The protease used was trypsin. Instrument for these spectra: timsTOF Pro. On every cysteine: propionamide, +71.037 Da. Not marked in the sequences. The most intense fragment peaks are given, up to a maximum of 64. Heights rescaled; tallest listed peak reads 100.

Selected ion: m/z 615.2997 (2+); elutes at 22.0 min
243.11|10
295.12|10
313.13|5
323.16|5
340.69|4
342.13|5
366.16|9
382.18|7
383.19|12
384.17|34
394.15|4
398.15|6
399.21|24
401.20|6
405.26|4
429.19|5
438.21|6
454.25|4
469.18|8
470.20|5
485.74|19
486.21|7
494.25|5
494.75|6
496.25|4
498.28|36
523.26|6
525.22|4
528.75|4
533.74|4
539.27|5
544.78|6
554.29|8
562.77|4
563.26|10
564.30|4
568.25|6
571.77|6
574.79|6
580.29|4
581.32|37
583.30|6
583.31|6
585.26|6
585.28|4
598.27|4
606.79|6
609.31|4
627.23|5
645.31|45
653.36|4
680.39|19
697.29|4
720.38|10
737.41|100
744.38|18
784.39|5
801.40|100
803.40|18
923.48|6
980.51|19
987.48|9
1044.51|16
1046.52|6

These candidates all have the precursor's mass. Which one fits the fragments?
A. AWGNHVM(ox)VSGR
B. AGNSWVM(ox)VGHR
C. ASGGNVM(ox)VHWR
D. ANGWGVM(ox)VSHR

Answer D: ANGWGVM(ox)VSHR.

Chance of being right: 99%
Peaks accounted for: 243.11 = b3, 323.16 = y5 2+, 382.18 = y3-NH3, 399.21 = y3, 429.19 = b4, 469.18 = b5-NH3, 485.74 = y8-NH3 2+, 486.21 = b5, 494.25 = y8 2+, 498.28 = y4, 568.25 = b6-NH3, 581.32 = y5-CH4SO, 583.30 = parent-CH4SO 2+, 585.28 = b6, 645.31 = y5, 680.39 = y6-CH4SO, 737.41 = y7-CH4SO, 744.38 = y6, 801.40 = y7, 923.48 = y8-CH4SO, 980.51 = y9-CH4SO, 987.48 = y8, 1044.51 = y9